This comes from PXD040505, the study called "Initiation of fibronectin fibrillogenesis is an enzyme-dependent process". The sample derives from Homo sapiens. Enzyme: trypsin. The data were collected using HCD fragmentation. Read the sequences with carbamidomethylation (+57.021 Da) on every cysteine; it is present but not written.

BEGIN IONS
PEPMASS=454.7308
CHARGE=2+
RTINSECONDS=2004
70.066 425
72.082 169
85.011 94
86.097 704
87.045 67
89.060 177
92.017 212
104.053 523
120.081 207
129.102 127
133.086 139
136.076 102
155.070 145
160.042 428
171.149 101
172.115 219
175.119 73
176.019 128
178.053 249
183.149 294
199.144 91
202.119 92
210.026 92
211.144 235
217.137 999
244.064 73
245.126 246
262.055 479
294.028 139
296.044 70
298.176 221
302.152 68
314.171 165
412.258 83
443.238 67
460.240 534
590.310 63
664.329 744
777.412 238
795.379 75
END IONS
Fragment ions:
y4	460.24
y6 +GF	664.33
y7 +L	777.41
b3 +MLG	302.15
y1-18	129.10
a2	217.14
internal-FP	245.13
imm. P	70.07
imm. L/I	86.10
imm. M	104.05
imm. F	120.08
Candidate sequences:
- MLGFPSEK (prob. 98%)
Calculated mass: 907.4473 Da
Mass error: -0.3 ppm
Backbone bonds with an ion: 4 of 7
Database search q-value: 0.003
From protein: Lysyl oxidase homolog 3 (LOXL3, P58215)
Species: Homo sapiens
Stretches of unproven order: P5-K8